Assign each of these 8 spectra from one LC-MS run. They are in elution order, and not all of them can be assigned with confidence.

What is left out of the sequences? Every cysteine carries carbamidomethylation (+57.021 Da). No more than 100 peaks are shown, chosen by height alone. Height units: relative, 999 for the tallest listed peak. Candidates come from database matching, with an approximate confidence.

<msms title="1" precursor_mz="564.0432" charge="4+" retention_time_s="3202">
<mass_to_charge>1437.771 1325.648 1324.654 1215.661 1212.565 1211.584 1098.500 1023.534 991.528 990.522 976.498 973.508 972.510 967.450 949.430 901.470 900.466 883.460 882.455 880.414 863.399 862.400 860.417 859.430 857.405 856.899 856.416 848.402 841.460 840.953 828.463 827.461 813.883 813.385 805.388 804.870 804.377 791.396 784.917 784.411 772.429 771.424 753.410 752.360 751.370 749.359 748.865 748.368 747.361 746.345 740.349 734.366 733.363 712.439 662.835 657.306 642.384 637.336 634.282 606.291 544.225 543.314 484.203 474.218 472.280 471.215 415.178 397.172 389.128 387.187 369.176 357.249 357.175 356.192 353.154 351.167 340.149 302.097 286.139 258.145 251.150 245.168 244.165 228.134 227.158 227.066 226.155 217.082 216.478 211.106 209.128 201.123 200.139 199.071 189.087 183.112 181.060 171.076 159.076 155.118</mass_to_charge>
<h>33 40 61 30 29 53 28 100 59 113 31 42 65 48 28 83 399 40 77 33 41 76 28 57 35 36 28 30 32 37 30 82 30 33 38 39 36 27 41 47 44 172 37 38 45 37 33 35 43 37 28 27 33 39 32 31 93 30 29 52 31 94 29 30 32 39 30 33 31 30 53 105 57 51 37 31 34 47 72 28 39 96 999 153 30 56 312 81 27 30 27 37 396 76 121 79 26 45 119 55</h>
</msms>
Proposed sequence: ASEDGIIHTNPKYDGANIIPK (probable)
Theoretical neutral mass: 2252.1437 Da; Precursor error: -0.0 ppm; Intensity explained: 37%; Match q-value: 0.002; Peptide ends: one end was not made by the enzyme
Fragment matches: 159.076: b(2), 226.155: y(2)-H2O, 227.158: y(2)-H2O iso1, 244.165: y(2), 245.168: y(2) iso1, 286.139: internal DGI, 302.097: internal EDG, 353.154: internal HTN, 356.192: internal GANI, 357.249: y(3), 389.128: internal SEDG, 712.439: y(7), 784.411: y(14)++, 784.917: y(14)++ iso1, 805.388: b(8)-H2O, 827.461: y(8), 828.463: y(8) iso1, 840.953: y(15)++, 841.460: y(15)++ iso1, 972.510: y(9)-H2O, 973.508: y(9)-H2O iso1, 990.522: y(9), 991.528: y(9) iso1, 1215.661: y(11)

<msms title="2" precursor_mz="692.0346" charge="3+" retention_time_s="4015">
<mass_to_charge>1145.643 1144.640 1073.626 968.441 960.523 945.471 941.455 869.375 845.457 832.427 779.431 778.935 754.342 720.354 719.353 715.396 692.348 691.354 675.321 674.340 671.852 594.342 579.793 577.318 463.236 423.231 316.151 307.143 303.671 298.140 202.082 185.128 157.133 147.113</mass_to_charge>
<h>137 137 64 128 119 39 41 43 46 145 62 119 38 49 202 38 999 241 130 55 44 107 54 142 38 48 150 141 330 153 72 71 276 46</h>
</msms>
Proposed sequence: ALSNMGAGNIALKIGAQGVCK selected as M+1 (favoured); alternatively ALSN(+0.98)MGAGNIALKIGAQGVCK (outside chance)
Deamidation and a 13C precursor both add about 1 Da.
Fragment matches, taking the likeliest candidate: 147.113: y(1), 157.133: a(2), 185.128: b(2), 202.082: internal SN, 307.143: y(2), 463.236: y(4), 719.353: y(7), 720.354: y(7) iso1, 778.935: y(16)++, 779.431: y(16)++ iso1, 832.427: y(8), 960.523: y(9), 1073.626: y(10), 1144.640: y(11), 1145.643: y(11) iso1

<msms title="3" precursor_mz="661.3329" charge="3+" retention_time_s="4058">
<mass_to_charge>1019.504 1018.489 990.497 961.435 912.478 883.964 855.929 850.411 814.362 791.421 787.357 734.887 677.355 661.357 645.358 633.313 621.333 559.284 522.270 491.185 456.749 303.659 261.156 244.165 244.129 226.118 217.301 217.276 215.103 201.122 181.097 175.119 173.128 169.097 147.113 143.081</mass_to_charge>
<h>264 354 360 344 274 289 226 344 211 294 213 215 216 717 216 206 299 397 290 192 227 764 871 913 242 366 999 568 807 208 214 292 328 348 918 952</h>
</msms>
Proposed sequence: AAEYDRLQALNDFNVNK selected as M+1 (probable)
Theoretical neutral mass: 1979.9701 Da; Intensity explained: 30%; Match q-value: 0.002
Fragment matches: 143.081: b(2), 147.113: y(1), 244.129: a(3), 261.156: y(2), 491.185: internal NDFN, 621.333: y(5), 850.411: y(7), 990.497: a(9), 1018.489: b(9)

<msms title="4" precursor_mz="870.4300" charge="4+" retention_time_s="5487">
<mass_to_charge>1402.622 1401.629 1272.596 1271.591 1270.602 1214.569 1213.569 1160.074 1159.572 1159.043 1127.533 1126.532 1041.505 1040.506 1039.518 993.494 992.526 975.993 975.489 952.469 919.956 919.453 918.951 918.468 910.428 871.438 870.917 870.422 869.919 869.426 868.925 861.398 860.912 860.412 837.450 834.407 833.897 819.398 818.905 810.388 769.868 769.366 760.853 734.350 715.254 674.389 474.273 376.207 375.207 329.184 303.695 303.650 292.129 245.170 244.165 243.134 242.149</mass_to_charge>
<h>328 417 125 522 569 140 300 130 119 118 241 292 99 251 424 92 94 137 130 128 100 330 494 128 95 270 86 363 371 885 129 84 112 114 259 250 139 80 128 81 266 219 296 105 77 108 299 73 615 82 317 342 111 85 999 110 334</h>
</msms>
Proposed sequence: TVQNSDTVKN(+0.98)HELAQAVIQMGSSSDYTVVMPK (uncertain); alternatively TVQN(+0.98)SDTVKNHELAQAVIQMGSSSDYTVVMPK (uncertain); alternatively TVQ(+0.98)NSDTVKNHELAQAVIQMGSSSDYTVVMPK (outside chance)
The peaks do not settle the modification site.
Fragment matches, taking the likeliest candidate: 242.149: internal IQ, 243.134: internal EL, 244.165: y(2), 245.170: y(2) iso1, 329.184: b(3), 375.207: y(3), 376.207: y(3) iso1, 474.273: y(4), 674.389: y(6), 734.350: b(13)++, 760.853: b(14)-H2O++, 769.868: b(14)++, 833.897: b(15)++, 837.450: y(7), 860.412: b(16)-H2O++, 860.912: b(16)-H2O++ iso1, 870.422: precursor++++, 910.428: b(17)-NH3++, 918.951: b(17)++, 919.453: b(17)++ iso1, 919.956: b(17)++ iso2, 952.469: y(8), 975.489: b(18)++, 975.993: b(18)++ iso1, 1039.518: y(9), 1126.532: y(10), 1127.533: y(10) iso1, 1213.569: y(11), 1214.569: y(11) iso1, 1270.602: y(12), 1401.629: y(13), 1402.622: y(13) iso1

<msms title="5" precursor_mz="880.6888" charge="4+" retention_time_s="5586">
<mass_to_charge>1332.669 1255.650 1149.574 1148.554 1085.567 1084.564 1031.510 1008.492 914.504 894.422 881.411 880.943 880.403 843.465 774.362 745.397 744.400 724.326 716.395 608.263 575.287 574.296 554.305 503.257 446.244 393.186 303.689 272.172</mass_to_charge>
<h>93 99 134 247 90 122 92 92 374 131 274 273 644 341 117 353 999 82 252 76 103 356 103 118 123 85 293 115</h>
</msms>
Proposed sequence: TPGHPEYGHTVGVDVTTGPLGQGISM(+15.99)AVGLAQAER selected as M+1 (probable)
Theoretical neutral mass: 3517.7260 Da; Intensity explained: 51%; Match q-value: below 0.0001
Fragment matches: 393.186: b(4), 503.257: y(4), 574.296: y(5), 724.326: b(14)++, 744.400: y(7), 745.397: y(7) iso1, 843.465: y(8), 894.422: b(18)-H2O++, 914.504: y(9), 1008.492: b(20)++, 1148.554: y(11)

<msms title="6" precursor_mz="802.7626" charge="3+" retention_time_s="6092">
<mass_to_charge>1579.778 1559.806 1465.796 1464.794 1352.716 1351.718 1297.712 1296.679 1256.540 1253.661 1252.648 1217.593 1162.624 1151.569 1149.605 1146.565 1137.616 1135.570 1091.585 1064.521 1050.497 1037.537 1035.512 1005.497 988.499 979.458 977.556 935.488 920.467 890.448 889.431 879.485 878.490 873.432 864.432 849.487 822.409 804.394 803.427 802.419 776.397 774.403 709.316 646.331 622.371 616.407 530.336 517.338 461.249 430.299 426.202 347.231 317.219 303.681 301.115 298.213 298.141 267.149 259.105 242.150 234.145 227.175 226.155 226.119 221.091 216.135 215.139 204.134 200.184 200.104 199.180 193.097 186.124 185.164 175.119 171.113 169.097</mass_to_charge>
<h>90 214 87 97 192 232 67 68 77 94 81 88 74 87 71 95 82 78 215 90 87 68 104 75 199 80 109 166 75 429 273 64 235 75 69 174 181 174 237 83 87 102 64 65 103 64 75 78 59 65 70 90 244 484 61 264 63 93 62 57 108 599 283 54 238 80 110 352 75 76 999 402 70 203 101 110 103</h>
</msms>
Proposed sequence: LIAVDENGEIVDGDKIMYIIGK selected as M+1 (favoured); alternatively LIAVDEN(+0.98)GEIVDGDKIMYIIGK (outside chance)
Deamidation and a 13C precursor both add about 1 Da.
Fragment matches, taking the likeliest candidate: 186.124: y(2)-H2O, 199.180: a(2), 200.184: a(2) iso1, 204.134: y(2), 227.175: b(2), 298.213: b(3), 301.115: internal ENG, 317.219: y(3), 430.299: y(4), 802.419: precursor+++, 988.499: b(18)++, 1137.616: y(10), 1146.565: y(21)++, 1252.648: y(11), 1253.661: y(11) iso1, 1351.718: y(12), 1352.716: y(12) iso1, 1464.794: y(13), 1465.796: y(13) iso1

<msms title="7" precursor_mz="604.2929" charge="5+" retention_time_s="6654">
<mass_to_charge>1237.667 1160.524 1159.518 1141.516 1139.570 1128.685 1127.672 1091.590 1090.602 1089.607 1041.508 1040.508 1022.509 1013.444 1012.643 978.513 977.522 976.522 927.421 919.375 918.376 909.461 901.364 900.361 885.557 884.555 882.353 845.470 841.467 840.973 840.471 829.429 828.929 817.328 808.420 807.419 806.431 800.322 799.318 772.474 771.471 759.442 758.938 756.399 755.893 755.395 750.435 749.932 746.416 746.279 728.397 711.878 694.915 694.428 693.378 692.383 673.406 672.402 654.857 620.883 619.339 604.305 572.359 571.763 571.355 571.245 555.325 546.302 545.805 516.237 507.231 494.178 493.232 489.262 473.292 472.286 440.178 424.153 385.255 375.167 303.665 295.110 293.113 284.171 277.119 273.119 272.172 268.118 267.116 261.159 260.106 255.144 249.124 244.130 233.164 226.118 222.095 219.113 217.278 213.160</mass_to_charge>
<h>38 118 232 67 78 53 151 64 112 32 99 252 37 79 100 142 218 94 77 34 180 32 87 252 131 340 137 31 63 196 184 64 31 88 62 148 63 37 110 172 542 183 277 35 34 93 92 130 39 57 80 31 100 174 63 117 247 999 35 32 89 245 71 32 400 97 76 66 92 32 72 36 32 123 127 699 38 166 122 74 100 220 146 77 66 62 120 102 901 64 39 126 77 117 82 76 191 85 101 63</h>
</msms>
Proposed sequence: ENMHYAATLAGMAFSNAFLGIN(+0.98)HSLAHK (probable)
Theoretical neutral mass: 3016.4324 Da; Precursor error: -1.4 ppm; Intensity explained: 24%; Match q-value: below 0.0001
Fragment matches: 226.118: internal AAT-H2O, 244.130: internal AAT, 260.106: internal AGM, 273.119: internal SNA, 284.171: y(2), 489.262: y(9)++, 494.178: b(4)-H2O, 507.231: b(9)-H2O++, 516.237: b(9)++, 545.805: y(10)++, 546.302: y(10)++ iso1, 555.325: y(5), 619.339: y(11)++, 654.857: y(12)++, 692.383: y(6), 711.878: y(13)++, 755.395: y(14)++, 755.893: y(14)++ iso1, 756.399: y(14)++ iso2, 799.318: b(7)-H2O, 800.322: b(7)-H2O iso1, 807.419: y(7), 808.420: y(7) iso1, 817.328: b(7), 828.929: y(15)++, 900.361: b(8)-H2O, 901.364: b(8)-H2O iso1, 918.376: b(8), 919.375: b(8) iso1, 977.522: y(9), 1013.444: b(9)-H2O, 1090.602: y(10), 1141.516: b(11)-H2O, 1159.518: b(11), 1160.524: b(11) iso1, 1237.667: y(11)

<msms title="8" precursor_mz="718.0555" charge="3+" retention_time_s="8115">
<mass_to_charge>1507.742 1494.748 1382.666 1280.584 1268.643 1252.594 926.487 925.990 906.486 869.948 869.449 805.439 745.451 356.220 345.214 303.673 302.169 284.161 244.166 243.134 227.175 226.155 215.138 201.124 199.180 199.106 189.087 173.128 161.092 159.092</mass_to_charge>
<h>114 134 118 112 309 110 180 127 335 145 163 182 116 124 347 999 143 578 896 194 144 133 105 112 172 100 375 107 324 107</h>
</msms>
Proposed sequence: TSILEIINPEQFSSIITPK with a sodium ion in place of a proton (+21.982 Da) (unlocalised) (probable)
Fragment matches: 161.092: a(2), 173.128: internal SI-CO, 189.087: b(2), 199.106: internal TP, 199.180: internal IL-CO, 201.124: internal SI, 215.138: internal IT, 226.155: y(2)-H2O, 227.175: internal IL, 243.134: internal LE, 244.166: y(2), 284.161: b(3)-H2O, 302.169: b(3), 345.214: y(3), 356.220: internal ILE, 745.451: y(7), 869.449: y(15)++, 869.948: y(15)++ iso1, 925.990: y(16)++, 926.487: y(16)++ iso1, 1268.643: y(11), 1382.666: y(12), 1494.748: b(13)

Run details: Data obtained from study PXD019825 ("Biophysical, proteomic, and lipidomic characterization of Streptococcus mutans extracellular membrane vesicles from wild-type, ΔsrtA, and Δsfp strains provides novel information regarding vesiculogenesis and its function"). The sample under study is from Streptococcus mutans serotype C. Sample conditions: material: cytoplasmic membrane; medium: Terleckyj defined medium; genotype: wild type. Protein cleavage by trypsin. The measurements were made on Q Exactive HF.